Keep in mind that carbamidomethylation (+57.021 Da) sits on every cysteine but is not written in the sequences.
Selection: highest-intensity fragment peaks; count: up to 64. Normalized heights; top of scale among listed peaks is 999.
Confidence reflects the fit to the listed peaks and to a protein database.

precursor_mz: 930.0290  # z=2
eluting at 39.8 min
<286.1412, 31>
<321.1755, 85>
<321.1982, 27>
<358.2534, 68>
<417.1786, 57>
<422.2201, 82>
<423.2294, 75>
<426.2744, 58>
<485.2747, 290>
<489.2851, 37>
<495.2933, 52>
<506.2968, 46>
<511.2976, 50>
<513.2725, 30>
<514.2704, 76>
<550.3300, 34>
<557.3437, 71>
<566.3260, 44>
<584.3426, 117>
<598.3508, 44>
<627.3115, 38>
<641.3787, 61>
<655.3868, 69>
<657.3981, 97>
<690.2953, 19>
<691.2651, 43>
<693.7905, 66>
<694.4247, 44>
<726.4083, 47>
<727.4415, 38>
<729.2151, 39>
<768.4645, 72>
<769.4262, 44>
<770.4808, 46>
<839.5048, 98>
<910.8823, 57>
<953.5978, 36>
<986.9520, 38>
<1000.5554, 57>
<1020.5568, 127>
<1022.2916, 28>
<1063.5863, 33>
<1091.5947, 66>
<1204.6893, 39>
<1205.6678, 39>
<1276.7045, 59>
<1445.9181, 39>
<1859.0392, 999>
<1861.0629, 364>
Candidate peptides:
1. GIDKAVAIAIEDIKTSSK, 0.99
Mods: none
Molecular formula: C81H143N21O28
Theoretical neutral mass: 1858.0411 Da
Explained intensity: 28%
Backbone bonds with an ion: 9 of 17
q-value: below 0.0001
From protein: Chaperonin GroEL (groEL, B8H163)
Residues: 119-136
Order taken from the database: G1-D3, K4-A5, I10-I13, S16-K18
Ion assignments: 286.1412 b3, 321.1755 y3, 422.2201 y4, 485.2747 b5, 550.3300 y5, 566.3260 b6-H2O, 584.3426 b6, 655.3868 b7, 768.4645 b8, 839.5048 b9, 1020.5568 y9, 1091.5947 y10, 1204.6893 y11

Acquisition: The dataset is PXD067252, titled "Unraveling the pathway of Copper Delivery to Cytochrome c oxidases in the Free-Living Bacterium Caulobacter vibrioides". The sample analysed here came from Caulobacter vibrioides NA1000. Sample details: strain: NA1000; material: whole cells. Proteins were digested with trypsin. Tandem mass spectra were obtained on timsTOF Pro.